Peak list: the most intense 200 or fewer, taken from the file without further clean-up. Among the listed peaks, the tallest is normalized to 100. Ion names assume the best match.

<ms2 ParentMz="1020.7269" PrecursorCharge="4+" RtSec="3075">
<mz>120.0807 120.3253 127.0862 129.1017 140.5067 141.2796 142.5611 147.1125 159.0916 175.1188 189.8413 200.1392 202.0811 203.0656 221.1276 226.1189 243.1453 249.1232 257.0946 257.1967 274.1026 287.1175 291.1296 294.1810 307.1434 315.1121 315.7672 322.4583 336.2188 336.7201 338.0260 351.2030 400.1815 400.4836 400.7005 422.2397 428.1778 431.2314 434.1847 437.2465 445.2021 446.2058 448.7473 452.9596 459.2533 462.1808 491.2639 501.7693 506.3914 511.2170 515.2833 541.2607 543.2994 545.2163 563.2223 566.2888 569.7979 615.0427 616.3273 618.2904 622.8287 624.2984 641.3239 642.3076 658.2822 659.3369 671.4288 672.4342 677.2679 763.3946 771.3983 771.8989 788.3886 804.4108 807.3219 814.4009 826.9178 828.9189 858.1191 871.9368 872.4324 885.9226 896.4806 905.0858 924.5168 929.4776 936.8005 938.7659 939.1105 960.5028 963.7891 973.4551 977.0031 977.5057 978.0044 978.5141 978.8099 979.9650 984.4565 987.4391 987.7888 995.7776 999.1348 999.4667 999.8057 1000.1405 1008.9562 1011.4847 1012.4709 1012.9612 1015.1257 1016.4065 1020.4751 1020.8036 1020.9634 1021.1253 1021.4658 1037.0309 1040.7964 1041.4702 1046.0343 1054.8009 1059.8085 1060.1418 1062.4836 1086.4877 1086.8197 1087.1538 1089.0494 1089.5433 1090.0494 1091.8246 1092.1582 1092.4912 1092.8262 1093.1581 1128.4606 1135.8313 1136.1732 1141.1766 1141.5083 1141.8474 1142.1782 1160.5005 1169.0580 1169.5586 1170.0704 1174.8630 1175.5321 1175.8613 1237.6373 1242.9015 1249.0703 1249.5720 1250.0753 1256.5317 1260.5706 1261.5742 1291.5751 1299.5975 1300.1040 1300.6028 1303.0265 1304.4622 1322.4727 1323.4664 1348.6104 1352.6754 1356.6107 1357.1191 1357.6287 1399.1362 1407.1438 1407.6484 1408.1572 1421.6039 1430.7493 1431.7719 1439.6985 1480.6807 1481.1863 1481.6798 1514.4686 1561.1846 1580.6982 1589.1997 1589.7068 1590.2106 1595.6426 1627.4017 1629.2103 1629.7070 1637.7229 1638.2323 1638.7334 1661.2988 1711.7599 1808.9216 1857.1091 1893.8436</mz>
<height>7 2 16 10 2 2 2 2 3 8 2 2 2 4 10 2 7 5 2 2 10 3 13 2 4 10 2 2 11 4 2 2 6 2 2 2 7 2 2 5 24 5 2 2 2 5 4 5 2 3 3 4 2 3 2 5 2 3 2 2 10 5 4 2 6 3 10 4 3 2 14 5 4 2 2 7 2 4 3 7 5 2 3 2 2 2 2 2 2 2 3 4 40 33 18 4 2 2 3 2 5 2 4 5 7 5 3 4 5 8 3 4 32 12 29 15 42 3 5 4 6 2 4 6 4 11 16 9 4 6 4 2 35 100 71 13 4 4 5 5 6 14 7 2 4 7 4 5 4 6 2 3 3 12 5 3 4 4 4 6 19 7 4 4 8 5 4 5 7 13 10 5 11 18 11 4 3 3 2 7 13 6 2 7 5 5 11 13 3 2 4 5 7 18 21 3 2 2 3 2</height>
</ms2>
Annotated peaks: 1092.4912 (y29^3 isotope), 1092.8262 (y29^3 2nd isotope), 977.0031 (y18^2), 1092.1582 (y29^3), 977.5057 (y18^2 isotope), 445.2021 (b4), 1638.7334 (y29^2 2nd isotope), 1638.2323 (y29^2 isotope), 978.0044 (y18^2 2nd isotope), 1407.6484 (y25^2 isotope), 771.3983 (y14^2), 1141.8474 (y30^3 2nd isotope), 1481.1863 (y26^2 isotope), 1590.2106 (y28^2 2nd isotope), 1357.1191 (y24^2 isotope), 1093.1581 (y29^3 3rd isotope), 1249.5720 (b11-H2O), 336.2188 (y6^2), 1407.1438 (y25^2), 1589.7068 (y28^2 isotope), 1408.1572 (y25^2 2nd isotope), 274.1026 (int(SDA)), 1357.6287 (y24^2 2nd isotope), 622.8287 (y11^2), 315.1121 (int(PGC(cam))), 671.4288 (y6), 175.1188 (y1), 1637.7229 (y29^2), 120.0807 (imm. F), 1480.6807 (y26^2), 1169.5586 (y21^2 isotope), 1142.1782 (y30^3 3rd isotope), 871.9368 (y16^2), 428.1778 (b4-NH3), 1356.6107 (y24^2), 1481.6798 (y26^2 2nd isotope), 1060.1418 (y28^3 isotope), 1089.5433 (y20^2 isotope), 1141.5083 (y30^3 isotope), 1299.5975 (y23^2), 437.2465 (y8^2), 771.8989 (y14^2 isotope), 1589.1997 (y28^2), 872.4324 (y16^2 isotope), 1174.8630 (y31^3), 501.7693 (y9^2), 462.1808 (int(FPGC(cam))), 1040.7964 (y27^3), 1580.6982 (y28-NH3^2), 1141.1766 (y30^3), 446.2058 (b4 isotope), 566.2888 (y10^2), 1629.7070 (y29-NH3^2 isotope), 541.2607 (b5-NH3), 672.4342 (y6 isotope), 978.5141 (y18^2 3rd isotope), 1090.0494 (y20^2 2nd isotope), 1089.0494 (y20^2), 1169.0580 (y21^2), 641.3239 (b6-H2O), 1059.8085 (y28^3), 1629.2103 (y29-NH3^2), 336.7201 (y6^2 isotope), 788.3886 (b7-H2O), 1170.0704 (y21^2 2nd isotope), 1249.0703 (y22^2), 659.3369 (b6), 677.2679 (int(PGC(cam)FTN)), 1037.0309 (y19-NH3^2), 1160.5005 (b20-H2O^2), 642.3076 (b6-NH3), 563.2223 (int(PGC(cam)FT))
Suggested sequence: (carb)-SDAKITFPGC(cam)FTNTC(cam)C(cam)SHPLSNPAELEESDALGVRR
Conf.: moderate, 70%
Close rivals: SDAK(carb)ITFPGC(cam)FTNTC(cam)C(cam)SHPLSNPAELEESDALGVRR [very weak, 20%]
From protein: Isopentenyl-diphosphate Delta-isomerase 1 (IDI1, Q13907); Measured neutral mass: 4078.878 Da

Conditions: The sample comes from Homo sapiens. Recorded for this sample: clinical group: histologically normal; time: fetal; material: testis; extract: basic reversed-phase peptide fractionation; method: basic reversed-phase fractionation, LTQ Orbitrap Elite; fraction: 10. For digestion, trypsin was used. Fragmented by HCD.